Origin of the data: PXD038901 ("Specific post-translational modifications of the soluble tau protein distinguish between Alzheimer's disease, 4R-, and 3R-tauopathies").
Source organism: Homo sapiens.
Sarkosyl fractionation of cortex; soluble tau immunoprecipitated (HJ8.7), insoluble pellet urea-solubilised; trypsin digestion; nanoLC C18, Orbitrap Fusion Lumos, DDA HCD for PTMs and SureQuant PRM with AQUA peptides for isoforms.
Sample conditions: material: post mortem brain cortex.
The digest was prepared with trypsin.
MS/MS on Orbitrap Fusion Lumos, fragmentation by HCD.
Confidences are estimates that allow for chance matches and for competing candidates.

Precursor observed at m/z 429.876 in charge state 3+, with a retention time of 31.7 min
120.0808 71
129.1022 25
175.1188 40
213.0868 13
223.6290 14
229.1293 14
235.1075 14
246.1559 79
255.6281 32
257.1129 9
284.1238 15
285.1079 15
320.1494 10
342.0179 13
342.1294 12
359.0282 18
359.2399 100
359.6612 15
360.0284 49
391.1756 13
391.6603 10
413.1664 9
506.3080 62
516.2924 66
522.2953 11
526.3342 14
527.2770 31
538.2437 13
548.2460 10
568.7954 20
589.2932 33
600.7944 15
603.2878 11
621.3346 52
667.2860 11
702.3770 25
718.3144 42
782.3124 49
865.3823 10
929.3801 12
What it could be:
  SM[Oxidation]RFEDFLAR [confident, 99%]
Mods: oxidation on M2 | Molecular formula: C56H86N16O17S | Monoisotopic mass: 1286.6078 Da | Explained intensity: 62% | From protein: 2-oxoglutarate dehydrogenase-like, mitochondrial (OGDHL, Q9ULD0) | Position in protein: 248-257 | Species: Homo sapiens | Precursor neutral mass: 1286.606 Da
Labelled peaks: 359.2399 y(3), 246.1559 y(2), 120.0808 F immonium, 506.3080 y(4), 621.3346 y(5), 782.3124 b(6), 718.3144 b(6)-CH4SO, 175.1188 y(1), 527.2770 y(8)++, 568.7954 y(9)-CH4SO++, 600.7944 y(9)++, 229.1293 y(2)-NH3, 538.2437 b(4), 391.1756 b(3), 929.3801 b(7), 667.2860 b(5), 603.2878 b(5)-CH4SO, 548.2460 b(9)-H2O++, 391.6603 b(6)++, 865.3823 b(7)-CH4SO